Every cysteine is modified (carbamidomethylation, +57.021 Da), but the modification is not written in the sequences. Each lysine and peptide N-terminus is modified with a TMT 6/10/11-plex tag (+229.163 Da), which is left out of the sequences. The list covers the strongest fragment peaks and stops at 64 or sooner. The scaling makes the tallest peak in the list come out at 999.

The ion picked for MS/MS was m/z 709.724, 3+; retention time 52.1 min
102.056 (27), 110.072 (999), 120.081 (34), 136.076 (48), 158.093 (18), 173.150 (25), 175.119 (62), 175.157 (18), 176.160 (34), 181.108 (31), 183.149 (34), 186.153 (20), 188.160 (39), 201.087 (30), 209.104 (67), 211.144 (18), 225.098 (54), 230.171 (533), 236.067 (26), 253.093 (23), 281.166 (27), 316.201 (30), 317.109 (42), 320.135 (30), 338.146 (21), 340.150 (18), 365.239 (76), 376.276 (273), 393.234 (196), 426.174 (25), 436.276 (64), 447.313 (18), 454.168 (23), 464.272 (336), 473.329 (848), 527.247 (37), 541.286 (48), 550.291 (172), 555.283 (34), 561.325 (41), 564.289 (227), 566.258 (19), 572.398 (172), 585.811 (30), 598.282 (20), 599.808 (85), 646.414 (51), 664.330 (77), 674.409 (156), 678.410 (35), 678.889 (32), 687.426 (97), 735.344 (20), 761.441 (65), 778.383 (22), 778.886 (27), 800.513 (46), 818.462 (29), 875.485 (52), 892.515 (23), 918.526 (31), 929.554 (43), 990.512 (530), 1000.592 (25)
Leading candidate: YAPISGGDHAEIDVPK
Conf.: almost certain
PTMs: only the fixed ones; Intensity explained: 87%; Source protein: Tenascin (Tnc, Q80YX1); Organism: Mus musculus; Measured neutral mass: 2126.150 Da
Annotation: 102.06 imm E, 110.07 imm H, 136.08 imm Y, 181.11 internal HA-CO, 183.15 internal PI-CO, 201.09 internal AE, 209.10 internal HA, 211.14 internal PI, 225.10 internal DH-CO, 230.17 cleaved tag, 253.09 internal DH, 317.11 internal SGGD, 320.14 internal HAE-H2O, 338.15 internal HAE, 365.24 a_1, 376.28 y_1, 393.23 b_1, 436.28 a_2, 464.27 b_2, 473.33 y_2, 527.25 internal PISGGD, 555.28 b_9-H2O++, 561.33 b_3, 564.29 b_9++, 572.40 y_3, 599.81 b_10++, 646.41 a_4, 664.33 b_11++, 674.41 b_4, 687.43 y_4, 761.44 b_5, 778.38 b_13++, 778.89 b_13++ isotope, 800.51 y_5, 818.46 b_6, 875.49 b_7, 929.55 y_6, 990.51 b_8, 1000.59 y_7

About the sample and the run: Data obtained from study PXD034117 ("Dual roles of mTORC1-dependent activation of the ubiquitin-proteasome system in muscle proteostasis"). The specimen is from Mus musculus. Sample conditions: material: skeletal muscle. The sample was digested using trypsin. Acquired on Q Exactive HF.